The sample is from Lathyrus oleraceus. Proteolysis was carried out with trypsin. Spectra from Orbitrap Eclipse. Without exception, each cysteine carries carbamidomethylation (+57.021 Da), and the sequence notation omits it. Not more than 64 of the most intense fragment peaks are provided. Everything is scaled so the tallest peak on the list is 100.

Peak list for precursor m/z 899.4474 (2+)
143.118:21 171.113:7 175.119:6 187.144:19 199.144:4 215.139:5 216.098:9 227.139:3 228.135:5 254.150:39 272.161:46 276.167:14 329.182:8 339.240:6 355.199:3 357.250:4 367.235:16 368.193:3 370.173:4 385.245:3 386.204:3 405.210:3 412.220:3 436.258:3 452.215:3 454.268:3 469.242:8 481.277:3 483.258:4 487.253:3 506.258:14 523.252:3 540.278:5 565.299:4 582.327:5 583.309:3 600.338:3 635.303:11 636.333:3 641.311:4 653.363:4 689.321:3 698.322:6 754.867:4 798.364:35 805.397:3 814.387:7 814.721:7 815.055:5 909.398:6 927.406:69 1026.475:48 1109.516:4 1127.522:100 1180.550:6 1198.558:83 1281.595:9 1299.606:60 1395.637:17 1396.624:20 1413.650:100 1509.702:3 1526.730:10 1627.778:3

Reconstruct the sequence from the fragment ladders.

Neutral mass 1796.880 Da (precursor m/z 899.4474, 2+).

Reading from the C-terminal end, the y series starts at water plus a proton (19.018):
y1 175.119: +156.101 = R
y2 276.167: +101.048 = T
y3 405.210: +129.043 = E
y4 506.258: +101.048 = T
y5 635.303: +129.045 = E
y6 798.364: +163.061 = Y
y7 927.406: +129.042 = E
y8 1026.475: +99.069 = V
y9 1127.522: +101.047 = T
y10 1198.558: +71.036 = A
y11 1299.606: +101.048 = T
y12 1413.650: +114.044 = N
y13 1526.730: +113.080 = L/I
y14 1627.778: +101.048 = T
MH+ - last y ion: 170.11 = possibly A + V, or G + L/I (order not shown)

b-ion series, N-terminus onward, starting at 1.007 (a proton):
b2 171.113: +170.106 = possibly A + V, or G + L/I (order not shown)
b3 272.161: +101.048 = T
b4 385.245: +113.084 = L/I
b6 600.338: +215.093 = possibly N + T, or Q + S (order not shown)

These singly charged ions give only part of the sequence: <gap 170.106>TLNTATVEYETETR. L = Leu or Ile.

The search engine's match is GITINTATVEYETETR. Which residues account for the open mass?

- GI: calculated 170.106, observed 170.106
Calculated mass 1796.879 Da; observed 1796.880 Da.

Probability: 0.99
Labelled peaks:
1413.650: y12
1127.522: y9
1198.558: y10
927.406: y7
1299.606: y11
1026.475: y8
272.161: b3
254.150: b3-H2O
798.364: y6
143.118: a2
1396.624: y12-NH3
187.144: internal-IT-CO
1395.637: y12-H2O
367.235: b4-H2O
506.258: y4
276.167: y2
635.303: y5
1526.730: y13
216.098: internal-NT
1281.595: y11-H2O
329.182: internal-TIN
171.113: b2
814.387: y14++
1180.550: y10-H2O
909.398: y7-H2O
698.322: y12-H2O++
175.119: y1
215.139: internal-IT
228.135: internal-IN
582.327: b6-H2O
1109.516: y9-H2O
357.250: a4
653.363: b7-H2O
754.867: y13-H2O++
1509.702: y13-NH3
405.210: y3
600.338: b6
385.245: b4
1627.778: y14
481.277: b5-H2O
583.309: b6-NH3
805.397: y14-H2O++